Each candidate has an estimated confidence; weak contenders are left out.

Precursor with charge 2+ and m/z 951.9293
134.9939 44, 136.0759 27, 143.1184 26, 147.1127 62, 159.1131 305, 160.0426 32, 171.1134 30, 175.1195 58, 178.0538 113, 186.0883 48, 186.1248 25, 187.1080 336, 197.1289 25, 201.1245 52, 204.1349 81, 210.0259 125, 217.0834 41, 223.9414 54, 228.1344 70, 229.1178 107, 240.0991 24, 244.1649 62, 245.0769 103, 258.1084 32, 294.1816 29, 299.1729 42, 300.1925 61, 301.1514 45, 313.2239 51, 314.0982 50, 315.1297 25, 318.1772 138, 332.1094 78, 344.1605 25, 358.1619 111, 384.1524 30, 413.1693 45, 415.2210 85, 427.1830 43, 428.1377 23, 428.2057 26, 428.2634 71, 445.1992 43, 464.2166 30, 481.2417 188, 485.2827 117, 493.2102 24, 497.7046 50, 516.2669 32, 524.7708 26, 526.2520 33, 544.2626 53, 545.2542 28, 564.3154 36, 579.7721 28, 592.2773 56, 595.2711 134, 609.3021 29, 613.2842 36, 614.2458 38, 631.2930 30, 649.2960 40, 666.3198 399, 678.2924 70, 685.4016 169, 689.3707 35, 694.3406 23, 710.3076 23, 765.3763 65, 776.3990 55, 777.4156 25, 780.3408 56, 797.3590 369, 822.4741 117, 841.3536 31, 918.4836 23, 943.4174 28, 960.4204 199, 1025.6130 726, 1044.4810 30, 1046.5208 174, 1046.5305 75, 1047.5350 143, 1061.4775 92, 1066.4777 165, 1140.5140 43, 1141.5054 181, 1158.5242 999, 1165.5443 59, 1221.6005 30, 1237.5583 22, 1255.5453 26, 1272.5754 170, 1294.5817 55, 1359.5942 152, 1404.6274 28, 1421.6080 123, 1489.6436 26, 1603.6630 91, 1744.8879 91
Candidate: SVIDESNPTYMGQYNGK 0.99
Modified residues: none; Molecular formula: C81H123N21O30S; Calculated monoisotopic mass: 1901.8465 Da; Error: -1.3 ppm; Matched intensity: 58%; Bond coverage: 15 of 16; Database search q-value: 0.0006; Protein: Transaminated amino acid decarboxylase (ARO10, Q06408); Order not shown by the fragments: S1-V2
What each peak is: imm Y (136.0759), y1 (147.1127), a2 (159.1131), GQ internal (186.0883), y2-H2O (186.1248), b2 (187.1080), ID-CO internal (201.1245), y2 (204.1349), ES internal (217.0834), ID internal (229.1178), DE internal (245.0769), b3 (300.1925), y3-NH3 (301.1514), DES-H2O internal (314.0982), y3 (318.1772), DES internal (332.1094), IDE internal (358.1619), b4 (415.2210), y4-NH3 (464.2166), y4 (481.2417), PTYM internal (493.2102), a5 (516.2669), b5-H2O (526.2520), b5 (544.2626), y10(2+) (579.7721), y5-NH3 (592.2773), y5 (609.3021), b6-H2O (613.2842), b6 (631.2930), y6-NH3 (649.2960), y6 (666.3198), PTYMGQ internal (678.2924), y7-NH3 (780.3408), y7 (797.3590), prec-NH3(2+) (943.4174), y8 (960.4204), y9 (1061.4775), y10-H2O (1140.5140), y10-NH3 (1141.5054), y10 (1158.5242), b11 (1237.5583), y11-NH3 (1255.5453), y11 (1272.5754), b12 (1294.5817), y12 (1359.5942), b13-H2O (1404.6274), y14 (1603.6630)

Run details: Species in the dataset: Chlamydomonas reinhardtii and Saccharomyces cerevisiae. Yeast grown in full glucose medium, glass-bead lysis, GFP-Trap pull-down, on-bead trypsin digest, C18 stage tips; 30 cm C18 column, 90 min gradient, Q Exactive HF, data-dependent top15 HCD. Sample conditions: material: cell lysate; medium: full medium with 2% glucose; extract: GFP-Trap co-immunoprecipitation, on-bead tryptic digest. enzyme=trypsin. Instrument for these spectra: Q Exactive HF. Note that fragments of known charge are reported as if singly charged.